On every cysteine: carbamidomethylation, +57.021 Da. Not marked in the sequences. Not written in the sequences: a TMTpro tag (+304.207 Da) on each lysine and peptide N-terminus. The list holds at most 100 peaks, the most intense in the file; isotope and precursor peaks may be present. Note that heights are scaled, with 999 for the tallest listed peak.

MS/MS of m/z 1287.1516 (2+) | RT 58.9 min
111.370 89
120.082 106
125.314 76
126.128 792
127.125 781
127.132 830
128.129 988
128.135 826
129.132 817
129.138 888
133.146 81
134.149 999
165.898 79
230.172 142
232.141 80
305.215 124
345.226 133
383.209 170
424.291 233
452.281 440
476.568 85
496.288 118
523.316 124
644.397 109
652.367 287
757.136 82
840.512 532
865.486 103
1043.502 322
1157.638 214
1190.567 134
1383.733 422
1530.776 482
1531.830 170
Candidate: FAEFEDFPETSEPVWILGR (very high)
PTMs: only the fixed ones
Error: +3.0 ppm
Intensity explained: 92%
Backbone bonds with an ion: 10 of 18
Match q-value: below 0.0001
Protein match: Cysteine protease ATG4B (Atg4b, Q8BGE6)
Protein positions: 13-31
Measured neutral mass: 2572.289 Da
Fragment annotation: 120.08 (imm(F)) | 126.13 (tag reporter) | 127.13 (tag reporter) | 127.13 (tag reporter) | 128.13 (tag reporter) | 128.14 (tag reporter) | 129.13 (tag reporter) | 129.14 (tag reporter) | 133.15 (tag reporter) | 134.15 (tag reporter) | 232.14 (y2) | 305.22 (intact tag) | 345.23 (y3) | 383.21 (PVW internal) | 424.29 (a1) | 452.28 (b1) | 523.32 (b2) | 644.40 (y5) | 652.37 (b3) | 840.51 (y7) | 1043.50 (b6) | 1157.64 (y10) | 1190.57 (b7) | 1383.73 (y12) | 1530.78 (y13)

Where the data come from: Biological source: Mus musculus. Experimental condition: material: medial prefrontal cortex. enzyme=trypsin. These spectra were measured on Orbitrap Fusion Lumos.